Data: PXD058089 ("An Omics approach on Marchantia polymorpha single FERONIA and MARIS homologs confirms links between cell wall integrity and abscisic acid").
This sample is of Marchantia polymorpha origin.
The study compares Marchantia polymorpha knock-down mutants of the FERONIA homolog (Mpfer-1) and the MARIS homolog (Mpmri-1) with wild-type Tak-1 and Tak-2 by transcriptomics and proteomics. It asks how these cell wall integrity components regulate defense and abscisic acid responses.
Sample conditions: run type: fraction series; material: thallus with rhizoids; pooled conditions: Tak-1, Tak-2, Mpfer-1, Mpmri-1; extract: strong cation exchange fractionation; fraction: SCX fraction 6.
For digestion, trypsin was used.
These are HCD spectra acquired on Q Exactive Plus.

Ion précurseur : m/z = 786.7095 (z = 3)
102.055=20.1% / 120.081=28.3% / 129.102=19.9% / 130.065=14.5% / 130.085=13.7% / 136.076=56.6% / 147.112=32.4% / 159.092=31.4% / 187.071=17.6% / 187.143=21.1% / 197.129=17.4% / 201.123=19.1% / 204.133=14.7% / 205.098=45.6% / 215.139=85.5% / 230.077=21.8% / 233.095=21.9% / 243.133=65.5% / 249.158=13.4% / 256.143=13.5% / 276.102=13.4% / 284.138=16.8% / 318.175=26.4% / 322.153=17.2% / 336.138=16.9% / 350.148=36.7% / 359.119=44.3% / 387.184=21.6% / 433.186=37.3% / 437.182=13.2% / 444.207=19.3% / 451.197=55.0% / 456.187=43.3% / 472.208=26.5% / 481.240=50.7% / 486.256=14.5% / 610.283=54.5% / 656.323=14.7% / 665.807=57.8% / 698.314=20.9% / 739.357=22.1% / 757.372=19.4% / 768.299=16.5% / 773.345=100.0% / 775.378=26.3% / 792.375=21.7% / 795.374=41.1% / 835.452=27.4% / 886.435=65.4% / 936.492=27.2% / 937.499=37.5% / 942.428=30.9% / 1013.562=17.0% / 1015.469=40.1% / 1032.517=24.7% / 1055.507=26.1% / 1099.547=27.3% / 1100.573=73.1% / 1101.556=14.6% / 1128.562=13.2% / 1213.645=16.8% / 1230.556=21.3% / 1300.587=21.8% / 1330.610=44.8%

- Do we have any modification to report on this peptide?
  Modifications to report: none.

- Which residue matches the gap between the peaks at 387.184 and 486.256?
  The gap amounts to 99.072; the matching residue is valine (V) at residue mass 99.068.

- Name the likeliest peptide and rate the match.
  - LTGDVTSTPWGDLEIYEYNGK, secure

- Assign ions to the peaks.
  - E immonium, 102.055
- y1-H2O, 129.102
- y1-NH3, 130.085
- Y immonium, 136.076
- y1, 147.112
- W immonium, 159.092
- a2, 187.143
- b2-H2O, 197.129
- int VT, 201.123
- y2, 204.133
- b2, 215.139
- int LE, 243.133
- int PW-CO, 256.143
- int PW, 284.138
- y3, 318.175
- b4, 387.184
- int PWGD, 456.187
- y4, 481.240
- b5, 486.256
- y5, 610.283
- b7-H2O, 656.323
- int PWGDLE, 698.314
- b8-H2O, 757.372
- y6, 773.345
- b8, 775.378
- y13++, 792.375
- y7, 886.435
- y8, 1015.469
- y9, 1128.562
- b12, 1230.556
- y11, 1300.587

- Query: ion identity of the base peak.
  The signal at m/z 773.345 corresponds to y6, namely the last 6 residues (YEYNGK), charge 1+.

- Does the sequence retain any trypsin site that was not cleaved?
  None were missed.

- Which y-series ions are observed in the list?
  y1, y2, y3, y4, y5, y6, y7, y8, y9, y11 and y13.

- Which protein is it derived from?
  Oxysterol-binding protein (AXG93_2278s1210, A0A176WI65), residues 493 to 513 (shared; other genes: 1).